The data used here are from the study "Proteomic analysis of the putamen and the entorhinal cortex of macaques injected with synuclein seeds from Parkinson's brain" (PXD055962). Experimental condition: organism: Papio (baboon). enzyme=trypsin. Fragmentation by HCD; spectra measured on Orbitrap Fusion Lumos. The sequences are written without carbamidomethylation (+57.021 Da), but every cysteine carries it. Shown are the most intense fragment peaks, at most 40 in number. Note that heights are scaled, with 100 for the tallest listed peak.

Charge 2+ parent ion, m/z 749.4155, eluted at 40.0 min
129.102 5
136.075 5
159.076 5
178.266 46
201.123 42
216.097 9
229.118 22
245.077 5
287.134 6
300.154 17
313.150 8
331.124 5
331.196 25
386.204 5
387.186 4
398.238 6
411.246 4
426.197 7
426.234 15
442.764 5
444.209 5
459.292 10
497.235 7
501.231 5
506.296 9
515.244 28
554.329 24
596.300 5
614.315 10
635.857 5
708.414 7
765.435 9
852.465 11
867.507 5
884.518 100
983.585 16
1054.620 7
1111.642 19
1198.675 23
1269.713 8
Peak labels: 129.102 = y1-H2O, 159.076 = internal-AS, 201.123 = a2, 216.097 = internal-TN, 229.118 = b2, 287.134 = internal-ASGA, 300.154 = b3, 313.150 = internal-PTN, 331.196 = y3, 387.186 = b4, 426.197 = b5-H2O, 426.234 = internal-PTNL, 442.764 = y8++, 444.209 = b5, 459.292 = y4, 497.235 = b6-H2O, 515.244 = b6, 554.329 = internal-PTNLK, 596.300 = b7-H2O, 614.315 = b7, 884.518 = y8, 983.585 = y9, 1054.620 = y10, 1111.642 = y11, 1198.675 = y12, 1269.713 = y13
Top hit: DLASGAVPTNLKPSK
Posterior probability: 0.99
Formula: C65H112N18O22; Calculated mass: 1496.8199 Da; Precursor error: -2.3 ppm; Matched intensity: 77%; Bond coverage: 8 of 14; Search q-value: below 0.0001; Protein: Microtubule associated protein 1A (MAP1A, A0A096NSP2); Position in protein: 298-312; Measured neutral mass: 1496.816 Da